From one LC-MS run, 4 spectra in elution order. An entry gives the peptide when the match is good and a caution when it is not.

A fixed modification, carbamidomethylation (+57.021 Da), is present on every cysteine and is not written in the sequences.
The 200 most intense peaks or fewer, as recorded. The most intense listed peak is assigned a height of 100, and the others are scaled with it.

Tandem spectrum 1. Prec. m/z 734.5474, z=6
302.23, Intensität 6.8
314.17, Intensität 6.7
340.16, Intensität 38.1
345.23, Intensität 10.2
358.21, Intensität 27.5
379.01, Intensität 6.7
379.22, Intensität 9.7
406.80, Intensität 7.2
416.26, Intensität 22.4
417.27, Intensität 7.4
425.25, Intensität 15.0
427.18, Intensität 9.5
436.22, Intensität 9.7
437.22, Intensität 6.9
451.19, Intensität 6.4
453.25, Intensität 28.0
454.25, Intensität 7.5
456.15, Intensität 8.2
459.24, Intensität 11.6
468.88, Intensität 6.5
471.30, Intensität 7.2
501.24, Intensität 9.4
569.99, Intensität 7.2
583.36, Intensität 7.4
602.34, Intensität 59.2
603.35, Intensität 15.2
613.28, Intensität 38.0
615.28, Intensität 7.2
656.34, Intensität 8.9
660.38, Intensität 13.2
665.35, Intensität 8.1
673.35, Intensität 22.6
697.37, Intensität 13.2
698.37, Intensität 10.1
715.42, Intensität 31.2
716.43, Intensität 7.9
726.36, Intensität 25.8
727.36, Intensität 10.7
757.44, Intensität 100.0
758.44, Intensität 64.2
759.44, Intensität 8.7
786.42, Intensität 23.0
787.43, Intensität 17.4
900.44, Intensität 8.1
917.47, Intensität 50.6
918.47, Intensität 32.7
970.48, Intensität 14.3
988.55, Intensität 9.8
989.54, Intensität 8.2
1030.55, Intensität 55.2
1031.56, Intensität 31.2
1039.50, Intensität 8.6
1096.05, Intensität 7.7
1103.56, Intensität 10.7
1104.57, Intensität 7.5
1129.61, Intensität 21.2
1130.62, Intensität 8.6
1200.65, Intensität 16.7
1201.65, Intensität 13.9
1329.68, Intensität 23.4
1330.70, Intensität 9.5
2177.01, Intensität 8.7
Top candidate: LCPGGQLPFLLYGTEVHTDTNKIEEFLEAVLCPPRYPK
Estimated confidence: 90%
Theoretical neutral mass: 4401.2178 Da
Matched intensity: 64%
Order taken from the database: L1-Q6, P8-F9, L10-L27, P34-K38
Peak labels: y5 at 660.38; y6 at 757.44; y6^2 at 379.22; y7 at 917.47; y7^2 at 459.24; y8 at 1030.55; y9 at 1129.61; y10 at 1200.65; y11 at 1329.68; y11^2 at 665.35; b6 at 613.28; b7 at 726.36; b9 at 970.48; y7-NH3 at 900.44; y13-H2O^2 at 786.42; a7 at 698.37; int(LEA) at 314.17; int(PGGQ) at 340.16; int(LPF) at 358.21; int(PGGQL) at 453.25; int(LPFL) at 471.30; int(PGGQL) 13C at 454.25; b7 13C at 727.36; y6 13C at 758.44; y6 13C2 at 759.44; y7 13C at 918.47; y8 13C at 1031.56; y9 13C at 1130.62; y10 13C at 1201.65
Likely co-fragmented peptide: LPVMTMIPDVDCLLWAIGR [z=3] - y3 at 345.23; y4 at 416.26; y5 at 602.34; b6 at 673.35; y6 at 715.42; y9 at 1103.56

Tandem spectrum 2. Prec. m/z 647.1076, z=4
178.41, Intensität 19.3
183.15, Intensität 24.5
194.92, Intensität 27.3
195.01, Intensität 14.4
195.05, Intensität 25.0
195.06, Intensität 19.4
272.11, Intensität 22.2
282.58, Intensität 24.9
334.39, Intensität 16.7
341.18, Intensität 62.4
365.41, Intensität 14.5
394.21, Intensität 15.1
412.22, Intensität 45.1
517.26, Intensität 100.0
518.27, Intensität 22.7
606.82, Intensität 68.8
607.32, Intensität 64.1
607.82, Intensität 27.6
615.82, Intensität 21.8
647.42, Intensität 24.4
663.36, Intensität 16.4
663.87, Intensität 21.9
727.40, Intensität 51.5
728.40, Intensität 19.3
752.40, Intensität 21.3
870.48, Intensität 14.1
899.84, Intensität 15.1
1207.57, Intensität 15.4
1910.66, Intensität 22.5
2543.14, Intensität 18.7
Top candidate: QAAQKLEQFVSILMASIPLPDKAS
Estimated confidence: 60%
Peak labels: y5 at 517.26; y7 at 727.40; b11^2 at 615.82; b7-NH3 at 752.40; b11-H2O^2 at 606.82; b12-H2O^2 at 663.36; b12-NH3^2 at 663.87; int(PDK) at 341.18; int(PDKA) at 412.22; y5 13C at 518.27; b11-H2O^2 13C at 607.32; b11-H2O^2 13C2 at 607.82; y7 13C at 728.40

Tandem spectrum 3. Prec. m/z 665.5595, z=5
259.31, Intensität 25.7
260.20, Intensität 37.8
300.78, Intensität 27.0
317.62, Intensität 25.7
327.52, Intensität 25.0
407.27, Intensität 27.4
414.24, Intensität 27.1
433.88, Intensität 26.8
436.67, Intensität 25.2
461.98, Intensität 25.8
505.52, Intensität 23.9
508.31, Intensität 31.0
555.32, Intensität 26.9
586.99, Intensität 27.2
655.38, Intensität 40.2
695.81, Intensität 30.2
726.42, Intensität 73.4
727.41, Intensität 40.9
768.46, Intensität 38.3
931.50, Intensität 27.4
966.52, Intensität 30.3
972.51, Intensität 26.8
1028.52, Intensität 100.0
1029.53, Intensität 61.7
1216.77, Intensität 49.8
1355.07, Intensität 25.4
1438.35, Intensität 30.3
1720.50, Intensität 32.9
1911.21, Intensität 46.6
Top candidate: VADKIQLINNMLDKVNEMIIGGGMAFTFLK
Estimated confidence: 90%
Theoretical neutral mass: 3322.7491 Da
Matched intensity: 45%
Order taken from the database: V1-K4, I5-Q6, I8-N10, M11-I20, G21-M24, A25-F26, L29-K30
Peak labels: y2 at 260.20; y3 at 407.27; y4 at 508.31; y6 at 726.42; y10 at 1028.52; b4 at 414.24; b6 at 655.38; b7 at 768.46; b10^2 at 555.32; y10 13C at 1029.53

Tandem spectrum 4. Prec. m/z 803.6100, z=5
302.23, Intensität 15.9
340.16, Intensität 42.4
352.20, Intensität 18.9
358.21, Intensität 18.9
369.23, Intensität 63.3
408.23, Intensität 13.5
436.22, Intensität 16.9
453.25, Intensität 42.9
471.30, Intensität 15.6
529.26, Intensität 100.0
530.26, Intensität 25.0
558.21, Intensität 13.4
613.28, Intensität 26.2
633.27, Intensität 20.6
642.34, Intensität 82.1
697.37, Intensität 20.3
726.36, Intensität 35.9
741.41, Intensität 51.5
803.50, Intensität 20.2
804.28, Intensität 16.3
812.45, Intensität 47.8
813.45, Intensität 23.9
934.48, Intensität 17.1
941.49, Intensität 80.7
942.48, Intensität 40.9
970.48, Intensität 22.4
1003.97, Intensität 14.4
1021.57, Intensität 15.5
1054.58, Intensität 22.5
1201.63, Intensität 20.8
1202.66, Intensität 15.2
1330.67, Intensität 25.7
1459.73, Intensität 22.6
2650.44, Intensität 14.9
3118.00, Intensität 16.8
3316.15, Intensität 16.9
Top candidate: LCPGGQLPFLLYGTEVHTDTNKIEEFLEAVLCPPR
Estimated confidence: 90%
Theoretical neutral mass: 4013.0067 Da
Matched intensity: 75%
Order taken from the database: L1-Q6, P8-F9, L10-I23, E25-F26, P33-R35
Peak labels: y3 at 369.23; y4 at 529.26; y5 at 642.34; y6 at 741.41; y7 at 812.45; y8 at 941.49; y9 at 1054.58; y11 at 1330.67; y12 at 1459.73; b6 at 613.28; b7 at 726.36; b9 at 970.48; y3-NH3 at 352.20; a9 at 942.48; int(PGGQ) at 340.16; int(LPF) at 358.21; int(PGGQL) at 453.25; int(LPFL) at 471.30; y4 13C at 530.26; y7 13C at 813.45

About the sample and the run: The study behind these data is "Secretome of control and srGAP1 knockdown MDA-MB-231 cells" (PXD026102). The material is from Homo sapiens. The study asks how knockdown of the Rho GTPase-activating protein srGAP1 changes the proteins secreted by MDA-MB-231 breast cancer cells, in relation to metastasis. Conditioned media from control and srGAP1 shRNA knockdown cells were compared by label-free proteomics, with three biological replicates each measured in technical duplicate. Conditions of this sample: strain: MDA-MB-231; material: conditioned medium (secretome); health: breast cancer; time: 48 h conditioning. Digestion protease: trypsin. Instrument: Q Exactive HF.